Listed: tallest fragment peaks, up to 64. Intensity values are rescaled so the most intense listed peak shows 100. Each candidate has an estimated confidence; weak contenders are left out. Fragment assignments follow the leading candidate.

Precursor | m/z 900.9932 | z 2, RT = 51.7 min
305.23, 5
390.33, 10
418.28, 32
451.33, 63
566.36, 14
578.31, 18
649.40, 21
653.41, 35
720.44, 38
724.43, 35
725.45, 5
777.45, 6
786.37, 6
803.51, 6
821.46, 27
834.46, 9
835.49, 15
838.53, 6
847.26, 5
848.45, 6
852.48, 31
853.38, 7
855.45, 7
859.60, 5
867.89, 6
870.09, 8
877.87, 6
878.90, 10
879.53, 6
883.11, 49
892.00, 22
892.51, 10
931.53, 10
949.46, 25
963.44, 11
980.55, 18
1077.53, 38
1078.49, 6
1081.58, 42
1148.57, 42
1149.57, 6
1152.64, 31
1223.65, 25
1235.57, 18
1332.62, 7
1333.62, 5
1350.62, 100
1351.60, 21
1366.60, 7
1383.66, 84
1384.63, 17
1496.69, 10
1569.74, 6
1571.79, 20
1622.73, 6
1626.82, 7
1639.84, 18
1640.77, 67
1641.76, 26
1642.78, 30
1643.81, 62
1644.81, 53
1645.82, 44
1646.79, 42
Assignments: a1 at 390.33 | b1 at 418.28 | y1 at 451.33 | y2 at 566.36 | b2 at 578.31 | b3 at 649.40 | y3 at 653.41 | b4 at 720.44 | y4 at 724.43 | y4 13C at 725.45 | b5-H2O at 803.51 | b5 at 821.46 | y5-H2O at 834.46 | y5-NH3 at 835.49 | y5 at 852.48 | y5 13C at 853.38 | prec-H2O++ at 892.00 | b6-H2O at 931.53 | b6 at 949.46 | y6-NH3 at 963.44 | y6 at 980.55 | b7 at 1077.53 | b7 13C at 1078.49 | y7 at 1081.58 | b8 at 1148.57 | b8 13C at 1149.57 | y8 at 1152.64 | y9 at 1223.65 | b9 at 1235.57 | b10-H2O at 1332.62 | b10 at 1350.62 | b10 13C at 1351.60 | y10-NH3 at 1366.60 | y10 at 1383.66 | y10 13C at 1384.63
Call: (+304.21)-IC(+57.02)AATQQASDK(+304.21) (99%)
PTMs: a TMTpro tag on the N-terminus, carbamidomethylation on C2 and a TMTpro tag on K11; Molecular formula: C63[13C]14H131N17[15N]4O25S; Theoretical neutral mass: 1799.9697 Da; Explained intensity: 62%; Backbone bonds with an ion: 10 of 10; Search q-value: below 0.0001; From protein: Pyrrolo-quinoline quinone repeat domain-containing protein (KY5_3346c, A0A291QA89); Measured neutral mass: 1799.972 Da; Order not shown by the fragments: none

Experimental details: Sample source (organism): Streptomyces formicae. Experimental condition: material: whole-cell biomass; medium: SFM agar; time: 5 days growth. Proteins were subjected to digestion with trypsin. Instrument: Orbitrap Eclipse; fragmentation: CID. Fragment masses are of low resolution, good to about 0.5 m/z.